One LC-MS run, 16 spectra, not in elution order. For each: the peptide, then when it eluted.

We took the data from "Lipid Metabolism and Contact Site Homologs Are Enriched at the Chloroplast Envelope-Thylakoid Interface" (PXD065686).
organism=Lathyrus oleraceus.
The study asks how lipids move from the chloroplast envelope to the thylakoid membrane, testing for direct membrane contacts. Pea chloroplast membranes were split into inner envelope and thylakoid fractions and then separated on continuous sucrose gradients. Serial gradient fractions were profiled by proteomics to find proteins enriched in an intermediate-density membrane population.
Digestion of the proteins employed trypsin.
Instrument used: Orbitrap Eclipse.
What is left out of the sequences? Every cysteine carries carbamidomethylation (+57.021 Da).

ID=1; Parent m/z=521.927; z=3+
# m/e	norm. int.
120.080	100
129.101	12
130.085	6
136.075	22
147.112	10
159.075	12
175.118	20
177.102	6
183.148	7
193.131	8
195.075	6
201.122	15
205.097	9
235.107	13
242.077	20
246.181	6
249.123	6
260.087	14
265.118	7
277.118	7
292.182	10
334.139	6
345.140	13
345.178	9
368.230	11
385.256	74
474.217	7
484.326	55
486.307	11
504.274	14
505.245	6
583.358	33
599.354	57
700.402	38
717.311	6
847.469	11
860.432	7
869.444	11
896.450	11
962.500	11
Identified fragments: y1+ +R (175.118) | y3+ +PL (385.256) | y3++ (193.131) | y4+ +V (484.326) | y5+ +D (599.354) | y6+ +T (700.402) | y7+ +F (847.469) | y8+ +D (962.500) | b3+ +GSD (260.087) | b5+ +IT (474.217) | b8+ +GAD (717.311) | y3-NH3+ (368.230) | b3-H2O+ (242.077) | internal-TG (159.075) | internal-FT (249.123) | internal-ADF (334.139) | internal-TGAD (345.140) | immonium F (120.080)
Candidate peptides:
1) GSDITGADFTDVPLR [99%]
RT (min): 75.5

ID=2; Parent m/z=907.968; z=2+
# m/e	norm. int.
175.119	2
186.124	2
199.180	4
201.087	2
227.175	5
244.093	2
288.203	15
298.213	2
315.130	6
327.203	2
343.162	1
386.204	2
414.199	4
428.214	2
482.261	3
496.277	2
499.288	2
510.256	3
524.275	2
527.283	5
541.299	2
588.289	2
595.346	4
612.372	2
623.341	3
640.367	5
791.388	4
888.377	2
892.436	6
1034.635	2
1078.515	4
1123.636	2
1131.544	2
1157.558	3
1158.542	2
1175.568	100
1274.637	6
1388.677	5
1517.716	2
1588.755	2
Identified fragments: y1+ +R (175.119) | y2+ +I (288.203) | y7+ (791.388) | y8+ +T (892.436) | y9+ +W (1078.515) | y10+ +P (1175.568) | y10++ (588.289) | y11+ +V (1274.637) | y12+ +N (1388.677) | y13+ +E (1517.716) | y14+ +A (1588.755) | b2+ +LL (227.175) | b3+ +A (298.213) | b5+ +EN (541.299) | b6+ +V (640.367) | y3-NH3+ (386.204) | y10-H2O+ (1157.558) | y10-NH3+ (1158.542) | b5-NH3+ (524.275) | b6-NH3+ (623.341) | a2+ (199.180) | a6+ (612.372) | internal-AE (201.087) | internal-EN (244.093) | internal-AEN (315.130) | internal-ENV (343.162) | internal-AENV (414.199) | internal-LAEN (428.214)
Candidate peptides:
1) LLAENVPWTSTAEDIR [99%]
RT (min): 80.7

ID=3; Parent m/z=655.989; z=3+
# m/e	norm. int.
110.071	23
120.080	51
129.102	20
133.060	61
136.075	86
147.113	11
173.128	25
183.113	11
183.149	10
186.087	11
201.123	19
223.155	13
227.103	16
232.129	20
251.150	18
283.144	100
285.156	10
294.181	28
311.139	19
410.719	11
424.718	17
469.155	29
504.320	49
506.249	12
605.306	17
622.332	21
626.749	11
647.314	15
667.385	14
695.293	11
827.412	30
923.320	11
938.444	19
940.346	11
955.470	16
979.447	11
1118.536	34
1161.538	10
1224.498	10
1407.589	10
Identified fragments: y1+ +K (147.113) | y2+ +F (294.181) | y4+ +PI (504.320) | y5+ +Y (667.385) | y6+ +C (827.412) | y7+ +Q (955.470) | y8+ +Y (1118.536) | b2+ +HL (251.150) | b5+ +KEN (622.332) | b7++ +PE (424.718) | b8++ +Y (506.249) | y1-H2O+ (129.102) | y7-NH3+ (938.444) | b5-NH3+ (605.306) | a2+ (223.155) | internal-PE (227.103) | immonium H (110.071) | immonium F (120.080) | immonium Y (136.075)
Candidate peptides:
1) HLKENPEYQCYPIFK [99%]
RT (min): 49.5

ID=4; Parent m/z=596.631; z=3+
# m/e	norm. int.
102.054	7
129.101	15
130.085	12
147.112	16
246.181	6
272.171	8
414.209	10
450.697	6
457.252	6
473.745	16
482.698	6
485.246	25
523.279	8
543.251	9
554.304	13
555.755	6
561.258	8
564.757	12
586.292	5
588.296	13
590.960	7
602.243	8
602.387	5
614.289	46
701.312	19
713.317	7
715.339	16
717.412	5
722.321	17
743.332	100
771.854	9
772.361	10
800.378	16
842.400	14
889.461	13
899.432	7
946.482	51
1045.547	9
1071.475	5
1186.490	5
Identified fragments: y1+ +K (147.112) | y2+ +V (246.181) | y5+ +KEV (602.387) | y6+ +D (717.412) | y8+ +GD (889.461) | y9+ +G (946.482) | y9++ (473.745) | y10+ +V (1045.547) | y10++ (523.279) | b3+ +REQ (414.209) | b4+ +A (485.246) | b5+ +E (614.289) | b6+ +E (743.332) | b7+ +V (842.400) | b10+ +GGD (1071.475) | b11+ +D (1186.490) | b13++ +KE (722.321) | b14++ +V (771.854) | y1-H2O+ (129.101) | y1-NH3+ (130.085) | b13-H2O++ (713.317) | a4+ (457.252) | a5+ (586.292) | a6+ (715.339) | p-NH3+++ (590.960) | immonium E (102.054) | b14++ iso1 (772.361)
Candidate peptides:
1) REQAEEVGGDDKEVVK [99%]
RT (min): 15.8

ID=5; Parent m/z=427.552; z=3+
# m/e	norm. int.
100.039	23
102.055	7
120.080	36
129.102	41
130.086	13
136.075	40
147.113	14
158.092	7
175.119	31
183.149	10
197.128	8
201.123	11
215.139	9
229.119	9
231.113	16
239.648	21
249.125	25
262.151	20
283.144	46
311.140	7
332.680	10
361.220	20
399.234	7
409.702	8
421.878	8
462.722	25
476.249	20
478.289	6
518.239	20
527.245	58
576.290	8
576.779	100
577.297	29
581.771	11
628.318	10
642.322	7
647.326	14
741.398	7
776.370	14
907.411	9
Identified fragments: y1+ +R (175.119) | y3+ +RF (478.289) | y3++ (239.648) | y5++ +AD (332.680) | y7++ +ME (462.722) | y8++ +E (527.245) | y9++ +V (576.779) | y1-NH3+ (158.092) | y4-NH3+ (576.290) | y5-NH3+ (647.326) | y6-NH3+ (776.370) | y7-NH3+ (907.411) | y8-H2O++ (518.239) | p-NH3+++ (421.878) | internal-VE-CO (201.123) | internal-VE (229.119) | immonium E (102.055) | immonium F (120.080)
Candidate peptides:
1) KVEMEADRFR [99%]
RT (min): 19.1

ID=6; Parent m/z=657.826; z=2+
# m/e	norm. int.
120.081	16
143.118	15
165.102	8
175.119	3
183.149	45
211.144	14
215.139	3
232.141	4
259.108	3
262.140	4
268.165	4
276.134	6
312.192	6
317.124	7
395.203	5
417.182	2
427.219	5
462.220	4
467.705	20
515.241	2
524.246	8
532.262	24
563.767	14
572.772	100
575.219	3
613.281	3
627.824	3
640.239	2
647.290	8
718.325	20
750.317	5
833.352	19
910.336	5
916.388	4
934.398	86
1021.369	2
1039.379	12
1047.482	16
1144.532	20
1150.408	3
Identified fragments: y1+ +R (175.119) | y2+ +G (232.141) | y3+ +Y (395.203) | y4+ +H (532.262) | y5+ +D (647.290) | y6+ +A (718.325) | y7+ +D (833.352) | y7++ (417.182) | y8+ +T (934.398) | y8++ (467.705) | y9+ +I (1047.482) | y9++ (524.246) | y10+ +P (1144.532) | y10++ (572.772) | b3+ +GIP (268.165) | y4-NH3+ (515.241) | y8-H2O+ (916.388) | y10-H2O++ (563.767) | a2+ (143.118) | internal-IP-CO (183.149) | internal-IP (211.144) | internal-IT (215.139) | internal-PIT (312.192) | internal-PITD (427.219) | internal-PITDAD (613.281)
Candidate peptides:
1) GIPITDADHYGR [99%]
RT (min): 37.3

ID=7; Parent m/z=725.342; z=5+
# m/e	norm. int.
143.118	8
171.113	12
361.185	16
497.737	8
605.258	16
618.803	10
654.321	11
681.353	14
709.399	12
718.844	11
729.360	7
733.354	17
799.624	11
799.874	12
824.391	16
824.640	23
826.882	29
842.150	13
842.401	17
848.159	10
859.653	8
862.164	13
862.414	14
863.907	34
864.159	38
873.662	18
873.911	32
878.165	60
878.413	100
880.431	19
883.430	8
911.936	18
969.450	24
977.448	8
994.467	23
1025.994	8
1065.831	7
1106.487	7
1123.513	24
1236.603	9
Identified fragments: y3+ +GER (361.185) | y5+ +ED (605.258) | y6+ +K (733.354) | y7+ +F (880.431) | y8+ +N (994.467) | y8++ (497.737) | y9+ +E (1123.513) | y10+ +L (1236.603) | y10++ (618.803) | y11++ +A (654.321) | y12++ +E (718.844) | y14++ +SE (826.882) | y15++ +I (883.430) | y16++ +G (911.936) | y17++ +D (969.450) | y18++ +I (1025.994) | y27+++ (1065.831) | b2+ +LG (171.113) | y7-H2O+ (862.414) | y8-NH3+ (977.448) | y9-NH3+ (1106.487) | a2+ (143.118)
Candidate peptides:
1) LGSAVEERPENKDM(ox)IDGISEEALENFKEDGER [99%]
RT (min): 71.8

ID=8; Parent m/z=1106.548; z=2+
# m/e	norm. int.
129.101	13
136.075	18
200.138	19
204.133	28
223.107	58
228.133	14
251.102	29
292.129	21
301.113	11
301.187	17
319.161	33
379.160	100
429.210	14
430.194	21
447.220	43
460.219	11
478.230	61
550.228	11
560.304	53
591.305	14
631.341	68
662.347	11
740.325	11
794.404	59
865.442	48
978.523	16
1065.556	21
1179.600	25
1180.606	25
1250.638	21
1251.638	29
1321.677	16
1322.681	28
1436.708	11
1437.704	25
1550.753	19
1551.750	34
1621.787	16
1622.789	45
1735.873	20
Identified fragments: y2+ +GK (204.133) | y3+ +D (319.161) | y4+ +Q (447.220) | y5+ +L (560.304) | y6+ +A (631.341) | y7+ +Y (794.404) | y8+ +A (865.442) | y9+ +L (978.523) | y10+ +S (1065.556) | y11+ +N (1179.600) | y12+ +A (1250.638) | y13+ +A (1321.677) | y14+ +D (1436.708) | y15+ +N (1550.753) | y16+ +A (1621.787) | b2+ +SY (251.102) | b3+ +Q (379.160) | b4+ +V (478.230) | b6+ +LA (662.347) | y1-H2O+ (129.101) | y4-H2O+ (429.210) | y4-NH3+ (430.194) | b4-H2O+ (460.219) | a2+ (223.107) | internal-QV-CO (200.138) | internal-QV (228.133) | internal-YQ (292.129) | internal-AND (301.113) | immonium Y (136.075) | y11+ iso1 (1180.606) | y12+ iso1 (1251.638) | y15+ iso1 (1551.750)
Candidate peptides:
1) SYQVLANDAANSLAYALQDGK [99%]
RT (min): 95.0

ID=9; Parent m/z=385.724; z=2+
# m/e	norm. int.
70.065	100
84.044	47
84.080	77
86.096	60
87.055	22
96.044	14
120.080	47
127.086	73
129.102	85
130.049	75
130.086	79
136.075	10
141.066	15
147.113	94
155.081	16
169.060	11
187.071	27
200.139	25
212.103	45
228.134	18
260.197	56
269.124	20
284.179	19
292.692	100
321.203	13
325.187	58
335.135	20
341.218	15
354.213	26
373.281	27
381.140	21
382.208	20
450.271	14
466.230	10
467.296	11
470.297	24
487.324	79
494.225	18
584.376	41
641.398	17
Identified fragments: y1+ +K (147.113) | y2+ +L (260.197) | y3+ +L (373.281) | y4+ +N (487.324) | y5+ +P (584.376) | y5++ (292.692) | y6+ +G (641.398) | y6++ (321.203) | b2+ +EG (187.071) | y1-H2O+ (129.102) | y1-NH3+ (130.086) | y4-NH3+ (470.297) | y5-NH3++ (284.179) | b2-H2O+ (169.060) | b4-NH3+ (381.140) | b5-NH3+ (494.225) | internal-GP-CO (127.086) | internal-GP (155.081) | internal-NL-CO (200.139) | internal-PN (212.103) | internal-NL (228.134) | internal-GPN (269.124) | internal-PNL (325.187) | internal-NLL (341.218) | internal-GPNL (382.208) | immonium P (70.065) | immonium E-H2O (84.044) | immonium K-NH3 (84.080) | immonium L/I (86.096) | immonium N (87.055)
Candidate peptides:
1) EGPNLLK [99%]
RT (min): 36.5

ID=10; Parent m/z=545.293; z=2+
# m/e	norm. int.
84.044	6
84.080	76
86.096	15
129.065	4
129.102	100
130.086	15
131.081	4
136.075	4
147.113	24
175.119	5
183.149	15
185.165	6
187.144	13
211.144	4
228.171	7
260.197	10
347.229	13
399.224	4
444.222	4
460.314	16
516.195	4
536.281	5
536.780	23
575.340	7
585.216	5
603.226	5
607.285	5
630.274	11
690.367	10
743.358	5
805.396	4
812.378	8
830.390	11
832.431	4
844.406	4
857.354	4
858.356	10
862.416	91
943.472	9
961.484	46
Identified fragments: y1+ +K (147.113) | y2+ +L (260.197) | y3+ +S (347.229) | y4+ +L (460.314) | y5+ +D (575.340) | y6+ +D (690.367) | y7+ +D (805.396) | y8+ +G (862.416) | y9+ +V (961.484) | b2+ +KV (228.171) | b6+ (630.274) | b7+ +L (743.358) | b8+ +S (830.390) | b9+ +L (943.472) | y1-H2O+ (129.102) | y1-NH3+ (130.086) | y8-H2O+ (844.406) | b2-NH3+ (211.144) | b8-H2O+ (812.378) | p-NH3++ (536.780) | immonium K-NH3 (84.080) | immonium L/I (86.096)
Candidate peptides:
1) KVGDDDLSLK [99%]
RT (min): 24.9

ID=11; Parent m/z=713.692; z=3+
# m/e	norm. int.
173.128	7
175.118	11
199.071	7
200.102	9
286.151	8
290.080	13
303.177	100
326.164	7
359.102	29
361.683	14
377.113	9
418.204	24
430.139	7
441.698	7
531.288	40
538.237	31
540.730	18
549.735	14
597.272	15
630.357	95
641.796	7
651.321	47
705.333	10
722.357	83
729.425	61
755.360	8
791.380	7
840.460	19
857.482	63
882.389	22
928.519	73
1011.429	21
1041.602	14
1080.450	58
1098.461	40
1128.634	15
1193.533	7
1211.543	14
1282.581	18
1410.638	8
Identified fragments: y1+ +R (175.118) | y2+ +Q (303.177) | y3+ +D (418.204) | y4+ +L (531.288) | y5+ +V (630.357) | y6+ +V (729.425) | y7+ +Q (857.482) | y8+ +A (928.519) | y9+ +L (1041.602) | y10+ +S (1128.634) | b5+ (538.237) | b6+ +L (651.321) | b6++ (326.164) | b7+ +A (722.357) | b7++ (361.683) | b8+ +C (882.389) | b8++ (441.698) | b9+ +E (1011.429) | b10+ +S (1098.461) | b10++ (549.735) | b11+ +L (1211.543) | b12+ +A (1282.581) | b12++ (641.796) | b13+ +Q (1410.638) | b14++ +V (755.360) | y2-NH3+ (286.151) | y7-NH3+ (840.460) | b7-NH3+ (705.333) | b10-H2O+ (1080.450) | b10-H2O++ (540.730) | b11-H2O+ (1193.533) | b11-H2O++ (597.272) | internal-AQ (200.102) | internal-CE (290.080) | internal-CES-H2O (359.102) | internal-CES (377.113)
Candidate peptides:
1) HGNTQLACESLAQVVLDQR [99%]
RT (min): 75.5

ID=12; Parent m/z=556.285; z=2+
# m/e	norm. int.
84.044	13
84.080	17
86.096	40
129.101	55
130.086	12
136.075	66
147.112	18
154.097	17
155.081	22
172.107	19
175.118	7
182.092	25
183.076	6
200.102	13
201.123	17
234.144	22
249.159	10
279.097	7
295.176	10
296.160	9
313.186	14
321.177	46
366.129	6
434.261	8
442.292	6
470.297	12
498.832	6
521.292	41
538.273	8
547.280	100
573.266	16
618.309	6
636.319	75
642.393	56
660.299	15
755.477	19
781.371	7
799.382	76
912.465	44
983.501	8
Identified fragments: y1+ +K (147.112) | y2+ +S (234.144) | y3+ +S (321.177) | y4+ +I (434.261) | y5+ +S (521.292) | y6+ +D (636.319) | y7+ +Y (799.382) | y8+ +L (912.465) | y9+ +A (983.501) | b2+ +QA (200.102) | b3+ +L (313.186) | y1-H2O+ (129.101) | y1-NH3+ (130.086) | y6-H2O+ (618.309) | y7-H2O+ (781.371) | b2-H2O+ (182.092) | b2-NH3+ (183.076) | b3-H2O+ (295.176) | b3-NH3+ (296.160) | b5-H2O+ (573.266) | b6-H2O+ (660.299) | a2+ (172.107) | p-H2O++ (547.280) | internal-SI (201.123) | internal-YD (279.097) | internal-YDS (366.129) | immonium Q-NH3 (84.044) | immonium K-NH3 (84.080) | immonium L/I (86.096) | immonium Y (136.075)
Candidate peptides:
1) QALYDSISSK [99%]
RT (min): 36.1

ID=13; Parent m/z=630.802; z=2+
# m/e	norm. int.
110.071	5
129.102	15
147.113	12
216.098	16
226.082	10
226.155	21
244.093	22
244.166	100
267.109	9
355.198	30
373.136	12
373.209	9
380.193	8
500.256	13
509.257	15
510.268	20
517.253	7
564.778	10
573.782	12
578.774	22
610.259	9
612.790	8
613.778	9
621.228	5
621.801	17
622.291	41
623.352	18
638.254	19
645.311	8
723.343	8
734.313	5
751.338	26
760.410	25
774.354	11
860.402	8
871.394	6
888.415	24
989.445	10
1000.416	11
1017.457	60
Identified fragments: y1+ +K (147.113) | y2+ +P (244.166) | y3+ +E (373.209) | y4+ +H (510.268) | y5+ +L (623.352) | y6+ +H (760.410) | y8++ +EQ (509.257) | y9++ +E (573.782) | b2+ +NE (244.093) | b3+ +E (373.136) | b5+ +QH (638.254) | b6+ +L (751.338) | y1-H2O+ (129.102) | y2-H2O+ (226.155) | y3-H2O+ (355.198) | y8-H2O++ (500.256) | y9-H2O++ (564.778) | b2-H2O+ (226.082) | b5-NH3+ (621.228) | b6-NH3+ (734.313) | b8-NH3+ (1000.416) | a2+ (216.098) | a5+ (610.259) | a6+ (723.343) | p-H2O++ (621.801) | p-NH3++ (622.291) | internal-HE (267.109) | internal-LHE (380.193) | internal-HLHE (517.253) | immonium H (110.071)
Candidate peptides:
1) NEEQHLHEPK [99%]
RT (min): 12.3

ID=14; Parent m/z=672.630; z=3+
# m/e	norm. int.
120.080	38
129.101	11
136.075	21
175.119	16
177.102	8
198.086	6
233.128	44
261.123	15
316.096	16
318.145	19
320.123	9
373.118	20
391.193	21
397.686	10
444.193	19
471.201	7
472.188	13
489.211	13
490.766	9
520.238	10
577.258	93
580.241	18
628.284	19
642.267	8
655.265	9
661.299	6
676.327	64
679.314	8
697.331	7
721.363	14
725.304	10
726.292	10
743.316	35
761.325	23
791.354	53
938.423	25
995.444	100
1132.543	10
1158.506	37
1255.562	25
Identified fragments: y1+ +R (175.119) | y3+ +SE (391.193) | y4+ +E (520.238) | y5+ +G (577.258) | y6+ +V (676.327) | y7+ +D (791.354) | y8+ +F (938.423) | y9+ +G (995.444) | y10+ +Y (1158.506) | y11+ +P (1255.562) | y11++ (628.284) | b5+ (489.211) | b9+ (761.325) | b3-NH3+ (316.096) | b4-NH3+ (373.118) | b5-H2O+ (471.201) | b5-NH3+ (472.188) | b8-H2O+ (642.267) | b9-CH4SO+ (697.331) | b9-H2O+ (743.316) | internal-PY-CO (233.128) | internal-PY (261.123) | internal-PYG (318.145) | internal-GFD (320.123) | internal-PYGFD (580.241) | immonium F (120.080) | immonium Y (136.075)
Candidate peptides:
1) QGM(ox)GVGGGTPYGFDVGESER [99%]
RT (min): 60.4

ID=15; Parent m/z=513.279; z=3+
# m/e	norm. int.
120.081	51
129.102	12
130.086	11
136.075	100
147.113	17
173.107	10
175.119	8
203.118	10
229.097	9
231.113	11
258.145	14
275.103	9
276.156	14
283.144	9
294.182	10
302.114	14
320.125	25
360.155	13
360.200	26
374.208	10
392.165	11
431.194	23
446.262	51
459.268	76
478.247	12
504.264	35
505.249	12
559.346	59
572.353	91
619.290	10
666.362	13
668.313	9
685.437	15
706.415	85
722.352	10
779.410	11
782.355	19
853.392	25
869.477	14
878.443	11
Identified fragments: y1+ +R (175.119) | y3+ +QG (360.200) | y4+ +V (459.268) | y5+ +I (572.353) | y6+ +L (685.437) | b3+ +MPY (392.165) | b4+ +I (505.249) | b5+ +Y (668.313) | b6+ +N (782.355) | b7+ +A (853.392) | internal-PYI (374.208) | internal-PYIYNA (722.352) | immonium Y (136.075)
Candidate peptides:
1) MPYIYNALIVQGR [99%]
RT (min): 85.4

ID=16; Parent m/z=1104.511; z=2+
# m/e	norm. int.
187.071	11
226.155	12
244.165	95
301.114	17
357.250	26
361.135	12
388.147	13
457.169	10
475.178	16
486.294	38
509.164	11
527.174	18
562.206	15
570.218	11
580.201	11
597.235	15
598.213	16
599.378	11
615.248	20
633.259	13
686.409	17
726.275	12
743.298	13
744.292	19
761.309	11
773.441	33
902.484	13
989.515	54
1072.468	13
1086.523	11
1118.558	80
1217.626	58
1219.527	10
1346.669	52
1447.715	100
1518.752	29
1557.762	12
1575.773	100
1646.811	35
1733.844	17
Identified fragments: y2+ +PK (244.165) | y3+ +L (357.250) | y4+ +E (486.294) | y5+ +I (599.378) | y6+ +S (686.409) | y7+ +S (773.441) | y8+ +E (902.484) | y9+ +S (989.515) | y10+ +E (1118.558) | y11+ +V (1217.626) | y12+ +E (1346.669) | y13+ +T (1447.715) | y14+ +A (1518.752) | y15+ +G (1575.773) | y16+ +A (1646.811) | y17+ +S (1733.844) | b4+ (361.135) | b5+ +N (475.178) | b6+ +S (562.206) | b9+ +AGA (761.309) | y2-H2O+ (226.155) | y15-H2O+ (1557.762) | b5-H2O+ (457.169) | b9-H2O+ (743.298) | internal-GE (187.071) | internal-GEN (301.114) | internal-SGEN (388.147)
Candidate peptides:
1) SSGENSAGATEVESESSIELPK [99%]
RT (min): 59.9